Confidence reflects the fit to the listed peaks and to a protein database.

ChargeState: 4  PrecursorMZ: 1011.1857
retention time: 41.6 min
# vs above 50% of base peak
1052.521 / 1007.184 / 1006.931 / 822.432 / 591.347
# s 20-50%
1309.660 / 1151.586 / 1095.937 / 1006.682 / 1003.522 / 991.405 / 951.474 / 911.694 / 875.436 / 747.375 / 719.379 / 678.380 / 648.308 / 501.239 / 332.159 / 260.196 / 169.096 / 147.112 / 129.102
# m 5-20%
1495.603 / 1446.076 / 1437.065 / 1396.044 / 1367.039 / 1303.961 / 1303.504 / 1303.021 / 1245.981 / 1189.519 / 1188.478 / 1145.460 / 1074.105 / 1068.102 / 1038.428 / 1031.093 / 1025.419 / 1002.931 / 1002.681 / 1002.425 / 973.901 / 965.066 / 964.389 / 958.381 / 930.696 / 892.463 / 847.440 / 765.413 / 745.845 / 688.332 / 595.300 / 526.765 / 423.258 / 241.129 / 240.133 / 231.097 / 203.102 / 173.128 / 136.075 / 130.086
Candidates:
- TRNEFVQKGEADDEDD[Dehydrated]DEDGQDNQGTVTEGSSPAYLK	very weak
- TRNEFVQKGEADDED[Dehydrated]DDEDGQDNQGTVTEGSSPAYLK	very weak
- TRNEFVQKGEADDEDDD[Dehydrated]EDGQDNQGTVTEGSSPAYLK	very weak
- TRNEFVQKGEADDE[Dehydrated]DDDEDGQDNQGTVTEGSSPAYLK	very weak
The fragments leave the site open.
Protein: Protein polybromo-1 (PBRM1, Q86U86)
Protein positions: 147-183
Protein's organism: Homo sapiens
Measured neutral mass: 4040.714 Da
Assigned peaks, assuming the first: 129.102 y1-H2O, 130.086 y1-NH3, 136.075 Imm-Y, 147.112 y1, 169.096 int. PA, 203.102 int. TE-CO, 231.097 int. TE, 241.129 b2-NH3, 260.196 y2, 332.159 int. PAY, 423.258 y3, 501.239 b4, 526.765 y10^2, 591.347 y5, 595.300 b10^2, 648.308 b5, 678.380 y6, 688.332 b12^2, 719.379 a6, 745.845 b13^2, 747.375 b6, 765.413 y7, 822.432 y8, 847.440 a7, 875.436 b7, 911.694 b24^3, 930.696 b25^3, 951.474 y9, 964.389 b26^3, 973.901 b17^2, 1003.522 b8, 1006.682 parent-H2O^4, 1006.931 parent-NH3^4, 1007.184 parent-NH3^4+i, 1031.093 b28^3, 1038.428 b18^2, 1052.521 y10, 1074.105 b29^3, 1095.937 b19^2, 1151.586 y11, 1188.478 b21^2, 1245.981 b22^2, 1303.021 b23^2, 1309.660 y13, 1367.039 b24^2, 1437.065 b26-H2O^2, 1446.076 b26^2, 1495.603 b27^2

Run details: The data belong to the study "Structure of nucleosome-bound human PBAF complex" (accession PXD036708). Derived from Homo sapiens. Experimental condition: strain: Expi293F; material: purified recombinant PBAF complex bound to acetylated nucleosome; treatment: DSS cross-linking with ADP-BeF3. Digestion: trypsin. Measured on Q Exactive (HCD).